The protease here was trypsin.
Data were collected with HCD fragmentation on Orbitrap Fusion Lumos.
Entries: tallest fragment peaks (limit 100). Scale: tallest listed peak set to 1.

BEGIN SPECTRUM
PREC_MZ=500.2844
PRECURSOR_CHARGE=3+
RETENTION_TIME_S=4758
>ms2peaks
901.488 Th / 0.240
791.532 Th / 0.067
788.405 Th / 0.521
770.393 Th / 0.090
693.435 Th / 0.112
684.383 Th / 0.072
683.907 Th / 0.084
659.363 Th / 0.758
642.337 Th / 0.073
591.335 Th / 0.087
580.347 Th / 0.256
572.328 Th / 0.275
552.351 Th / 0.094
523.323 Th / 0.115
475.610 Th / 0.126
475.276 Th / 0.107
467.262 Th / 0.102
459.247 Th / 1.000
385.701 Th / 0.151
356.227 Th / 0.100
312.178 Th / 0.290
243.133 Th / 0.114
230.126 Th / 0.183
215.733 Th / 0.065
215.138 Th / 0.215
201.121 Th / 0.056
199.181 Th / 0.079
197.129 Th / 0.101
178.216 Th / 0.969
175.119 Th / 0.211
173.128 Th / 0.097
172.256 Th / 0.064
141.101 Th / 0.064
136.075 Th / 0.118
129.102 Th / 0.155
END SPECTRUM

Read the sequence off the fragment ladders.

Precursor record: m/z 500.2844 | charge 3+ | neutral mass 1497.831 Da.

Reading from the C-terminal end, the y series starts at water plus a proton (19.018):
y1 175.119: +156.101 = R
y2 312.178: +137.059 = H
y3 459.247: +147.069 = F
y4 572.328: +113.081 = L/I
y5 659.363: +87.035 = S
y6 788.405: +129.042 = E
y7 901.488: +113.083 = L/I
From the last y ion up to MH+: 597.35 = a stretch of undetermined residues

Partial sequence: <gap 597.35>LESLFHR. Read L as L or I.

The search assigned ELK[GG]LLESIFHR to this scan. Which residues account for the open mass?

ELK[GG]L weighs 597.349, for the gap of 597.35.
Calculated mass 1497.830 Da; observed 1497.831 Da.

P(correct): 99%
Identified fragments:
175.119 y1
312.178 y2
459.247 y3
230.126 y3^2+
572.328 y4
659.363 y5
788.405 y6
901.488 y7
243.133 b2
356.227 b5^2+
642.337 y5-17
770.393 y6-18
385.701 y6-18^2+
467.262 b3-18
580.347 b4-18
693.435 b5-18
215.138 a2